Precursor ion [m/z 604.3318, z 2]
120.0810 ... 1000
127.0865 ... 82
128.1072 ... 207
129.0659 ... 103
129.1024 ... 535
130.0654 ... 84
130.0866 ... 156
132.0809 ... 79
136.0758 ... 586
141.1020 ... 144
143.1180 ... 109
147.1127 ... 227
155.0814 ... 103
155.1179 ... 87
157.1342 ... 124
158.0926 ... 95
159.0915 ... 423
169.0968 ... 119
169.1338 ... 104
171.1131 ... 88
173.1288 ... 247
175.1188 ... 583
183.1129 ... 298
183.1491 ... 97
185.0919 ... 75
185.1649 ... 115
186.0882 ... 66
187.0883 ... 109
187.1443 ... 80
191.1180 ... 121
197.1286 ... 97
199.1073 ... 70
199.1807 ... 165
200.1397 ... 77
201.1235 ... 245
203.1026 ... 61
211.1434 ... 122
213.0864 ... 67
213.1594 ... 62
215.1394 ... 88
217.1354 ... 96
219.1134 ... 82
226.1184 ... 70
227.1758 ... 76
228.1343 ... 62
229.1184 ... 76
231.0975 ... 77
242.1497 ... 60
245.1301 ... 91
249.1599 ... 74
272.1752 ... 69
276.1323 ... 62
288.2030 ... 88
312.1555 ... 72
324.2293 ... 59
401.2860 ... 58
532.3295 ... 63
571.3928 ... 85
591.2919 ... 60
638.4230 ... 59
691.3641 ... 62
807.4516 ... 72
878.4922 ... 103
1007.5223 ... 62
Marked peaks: 175.1188 = y1+, 288.2030 = y2+, 532.3295 = y4+, 807.4516 = y6+, 878.4922 = y7+, 201.1235 = b2+, 158.0926 = y1-NH3+, 183.1129 = b2-H2O+, 312.1555 = b3-H2O+, 173.1288 = a2+, 120.0810 = Imm-F
Putative peptide: VTEAFQIMLR (99%)
Theoretical neutral mass: 1206.6431 Da
Explained intensity: 32%
From protein: Succinate--CoA ligase [ADP-forming] subunit beta (sucC, A0A5S4EGN4)
Precursor neutral mass: 1206.649 Da
Stretches of unproven order: V1-T2, F5-Q6, I7-M8

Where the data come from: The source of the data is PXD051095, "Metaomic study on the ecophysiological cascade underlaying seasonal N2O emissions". Long-term metaproteomics, resolved with metagenomes, was combined with ex situ kinetic tests to study the ecophysiology of a nitrous oxide (N2O)-emitting wastewater treatment plant community across seasons. The aim was to find the environmental and operational triggers of nitrification imbalance that lead to N2O emissions. Runs are activated sludge biomass samples collected over time. Recorded for this sample: organism: wastewater treatment plant microbial community; extract: total protein, tryptic peptides. The protein sample was treated with trypsin for digestion. Tandem mass spectra were obtained on Q Exactive Plus by means of HCD fragmentation.